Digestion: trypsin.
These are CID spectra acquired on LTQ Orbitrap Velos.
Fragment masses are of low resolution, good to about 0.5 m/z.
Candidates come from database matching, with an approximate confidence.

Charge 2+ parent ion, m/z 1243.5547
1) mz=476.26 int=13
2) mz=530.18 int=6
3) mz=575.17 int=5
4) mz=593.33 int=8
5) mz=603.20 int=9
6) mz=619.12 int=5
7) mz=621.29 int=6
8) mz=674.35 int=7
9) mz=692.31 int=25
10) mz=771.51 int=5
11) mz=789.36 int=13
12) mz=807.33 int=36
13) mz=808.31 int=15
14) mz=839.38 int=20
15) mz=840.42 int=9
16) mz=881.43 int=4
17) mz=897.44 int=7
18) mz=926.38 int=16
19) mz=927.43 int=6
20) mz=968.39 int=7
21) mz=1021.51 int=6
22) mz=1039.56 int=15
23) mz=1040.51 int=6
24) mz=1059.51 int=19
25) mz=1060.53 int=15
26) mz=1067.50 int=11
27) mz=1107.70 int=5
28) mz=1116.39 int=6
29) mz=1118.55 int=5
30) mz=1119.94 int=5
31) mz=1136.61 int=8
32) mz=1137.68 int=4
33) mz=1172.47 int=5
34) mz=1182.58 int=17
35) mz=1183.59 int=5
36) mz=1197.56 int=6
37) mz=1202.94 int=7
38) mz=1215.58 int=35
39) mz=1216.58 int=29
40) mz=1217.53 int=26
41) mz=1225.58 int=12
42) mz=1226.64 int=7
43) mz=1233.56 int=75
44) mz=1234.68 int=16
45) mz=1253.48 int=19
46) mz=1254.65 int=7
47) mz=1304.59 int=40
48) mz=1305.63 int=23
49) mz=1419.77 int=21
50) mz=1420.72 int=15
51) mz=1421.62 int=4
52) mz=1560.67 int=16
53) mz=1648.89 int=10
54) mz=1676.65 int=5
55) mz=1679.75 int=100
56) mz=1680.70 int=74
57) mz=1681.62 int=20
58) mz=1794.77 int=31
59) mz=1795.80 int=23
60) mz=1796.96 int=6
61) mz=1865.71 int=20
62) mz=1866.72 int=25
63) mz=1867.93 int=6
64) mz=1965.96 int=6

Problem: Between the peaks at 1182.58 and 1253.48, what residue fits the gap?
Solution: That is a gap of 70.90, so it matches alanine (A) (residue mass 71.04).

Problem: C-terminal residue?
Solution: R, that is, arginine.

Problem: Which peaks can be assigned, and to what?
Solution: 1679.75 y15+; 1233.56 y11+; 1680.70 y15+ iso1; 1304.59 y12+; 807.33 b8+; 1215.58 y11-H2O+; 1794.77 y16+; 692.31 y6+ or b7+; 1866.72 y17+ iso1; 1305.63 y12+ iso1; 1795.80 y16+ iso1; 1419.77 y13+; 839.38 y7+; 1865.71 y17+; 1253.48 b12+; 1182.58 b11+; 926.38 y8+; 1560.67 b15+; 808.31 b8+ iso1; 1039.56 y9+; 1420.72 y13+ iso1; 789.36 b8-H2O+; 476.26 y4+; 1067.50 b10+; 603.20 b6-H2O+; 1136.61 y10+; 593.33 a6+; 1254.65 b12+ iso1; 621.29 b6+; 1040.51 y9+ iso1; 927.43 y8+ iso1; 1021.51 y9-H2O+; 1183.59 b11+ iso1; 1119.94 y21++; 1118.55 y10-H2O+; 1137.68 y10+ iso1

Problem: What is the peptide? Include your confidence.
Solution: TFSDAVADPYDAPPLSFTDGEDR (almost certain)